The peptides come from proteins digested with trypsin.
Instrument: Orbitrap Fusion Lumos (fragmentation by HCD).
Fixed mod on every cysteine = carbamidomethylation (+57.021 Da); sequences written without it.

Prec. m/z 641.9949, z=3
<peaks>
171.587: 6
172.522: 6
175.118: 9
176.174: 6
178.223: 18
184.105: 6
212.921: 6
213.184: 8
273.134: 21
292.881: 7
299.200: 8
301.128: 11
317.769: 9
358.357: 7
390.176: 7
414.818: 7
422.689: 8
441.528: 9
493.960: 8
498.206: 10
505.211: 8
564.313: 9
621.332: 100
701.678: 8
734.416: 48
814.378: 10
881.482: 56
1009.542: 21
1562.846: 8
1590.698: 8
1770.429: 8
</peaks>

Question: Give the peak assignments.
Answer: 175.118 -> y1 +R | 564.313 -> y4 +EFL | 621.332 -> y5 +G | 734.416 -> y6 +L | 881.482 -> y7 +F | 1009.542 -> y8 +Q | 301.128 -> b2 +NW | 814.378 -> b7 | 498.206 -> b4-H2O | 273.134 -> a2

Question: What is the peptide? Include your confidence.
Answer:
1. NWQSINATQFLGEFLR (near certain, 99%)

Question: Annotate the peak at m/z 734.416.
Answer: The peak at m/z 734.416 is y6: the last 6 residues (LGEFLR), charge 1+.

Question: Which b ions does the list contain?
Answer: b2 and b7.

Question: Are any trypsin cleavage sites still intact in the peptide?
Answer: There are none.

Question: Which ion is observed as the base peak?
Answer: m/z 621.332 is labelled y5, which refers to the last 5 residues (GEFLR), charge 1+.